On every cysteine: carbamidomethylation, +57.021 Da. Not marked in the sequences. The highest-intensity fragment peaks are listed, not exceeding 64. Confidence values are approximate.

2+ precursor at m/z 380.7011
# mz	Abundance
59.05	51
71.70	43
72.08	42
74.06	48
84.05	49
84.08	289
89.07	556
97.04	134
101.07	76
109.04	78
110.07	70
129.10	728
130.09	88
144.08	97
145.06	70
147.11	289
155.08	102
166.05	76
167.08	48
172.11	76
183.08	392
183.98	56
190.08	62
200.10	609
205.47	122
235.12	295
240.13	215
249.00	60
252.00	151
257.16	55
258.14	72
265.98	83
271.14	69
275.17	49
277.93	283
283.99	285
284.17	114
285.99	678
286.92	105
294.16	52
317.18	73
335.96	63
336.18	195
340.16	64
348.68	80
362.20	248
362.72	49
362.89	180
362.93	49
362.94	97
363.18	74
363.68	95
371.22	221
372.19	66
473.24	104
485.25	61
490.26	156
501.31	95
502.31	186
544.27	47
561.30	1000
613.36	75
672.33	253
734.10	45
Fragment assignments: 147.11 = y1 +K, 275.17 = y2 +Q, 362.20 = y3 +S, 490.26 = y4 +Q, 561.30 = y5 +A, 200.10 = b2 +AQ, 271.14 = b3 +A, 129.10 = y1-H2O, 130.09 = y1-NH3, 257.16 = y2-H2O, 258.14 = y2-NH3, 473.24 = y4-NH3, 544.27 = y5-NH3, 672.33 = y6-NH3, 336.18 = y6-H2O 2+, 183.08 = b2-NH3, 172.11 = a2, 372.19 = precursor-NH3 2+, 84.05 = imm(Q-NH3), 84.08 = imm(K-NH3), 101.07 = imm(Q)
Candidates: {"AQAQSQK": "99%"}
Share of listed intensity explained: 47%; Organism: Homo sapiens; Precursor neutral mass: 759.388 Da; Order not fixed by the main ion series: A1-Q2

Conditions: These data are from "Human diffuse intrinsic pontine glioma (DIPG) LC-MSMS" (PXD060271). Taxon: Homo sapiens. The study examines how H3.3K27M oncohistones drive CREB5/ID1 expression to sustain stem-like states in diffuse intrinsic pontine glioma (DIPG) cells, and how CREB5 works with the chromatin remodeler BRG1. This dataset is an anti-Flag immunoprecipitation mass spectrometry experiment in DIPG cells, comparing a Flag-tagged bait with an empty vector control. Proteolytic enzyme: trypsin. Fragmentation by HCD; spectra measured on Q Exactive HF.